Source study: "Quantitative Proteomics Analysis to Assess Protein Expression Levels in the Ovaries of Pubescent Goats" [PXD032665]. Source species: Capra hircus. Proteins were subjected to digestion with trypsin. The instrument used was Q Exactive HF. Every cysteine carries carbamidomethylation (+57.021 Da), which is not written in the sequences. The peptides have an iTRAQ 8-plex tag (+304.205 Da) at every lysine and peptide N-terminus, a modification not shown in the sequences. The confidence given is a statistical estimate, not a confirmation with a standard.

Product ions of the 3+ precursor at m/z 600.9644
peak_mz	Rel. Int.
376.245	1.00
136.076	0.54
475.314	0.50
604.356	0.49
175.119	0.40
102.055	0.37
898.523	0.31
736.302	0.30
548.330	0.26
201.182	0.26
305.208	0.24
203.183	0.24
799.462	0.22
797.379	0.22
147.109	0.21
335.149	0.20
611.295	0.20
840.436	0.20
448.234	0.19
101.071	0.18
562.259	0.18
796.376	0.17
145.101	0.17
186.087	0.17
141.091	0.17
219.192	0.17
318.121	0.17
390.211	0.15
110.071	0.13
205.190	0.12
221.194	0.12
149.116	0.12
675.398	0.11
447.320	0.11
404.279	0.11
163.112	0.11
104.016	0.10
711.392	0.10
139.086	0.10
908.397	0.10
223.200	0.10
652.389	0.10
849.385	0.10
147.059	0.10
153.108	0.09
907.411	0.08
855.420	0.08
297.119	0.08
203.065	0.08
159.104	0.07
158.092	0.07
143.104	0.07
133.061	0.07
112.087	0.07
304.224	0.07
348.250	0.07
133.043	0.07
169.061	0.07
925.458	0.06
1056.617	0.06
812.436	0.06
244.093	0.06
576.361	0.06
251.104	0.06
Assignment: AVEASDQGQYLCR
Chance of being right: 0.99
Mods: only the fixed ones
Elemental formula: C68[13C]7H121N22[15N]O26S
Calculated mass: 1799.8779 Da
Explained intensity: 46%
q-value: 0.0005
Precursor neutral mass: 1799.871 Da
Order taken from the database: S5-Q7, G8-Q9
Interpreted peaks:
* 101.071 = imm. Q
* 102.055 = imm. E
* 112.087 = imm. R-NH3
* 133.043 = imm. C(cam)
* 136.076 = imm. Y
* 158.092 = y1-NH3
* 175.119 = y1
* 318.121 = y2-NH3
* 335.149 = y2
* 348.250 = a1
* 376.245 = b1
* 447.320 = a2
* 448.234 = y3
* 475.314 = b2
* 576.361 = a3
* 604.356 = b3
* 611.295 = y4
* 675.398 = b4
* 796.376 = y6
* 907.411 = y7-NH3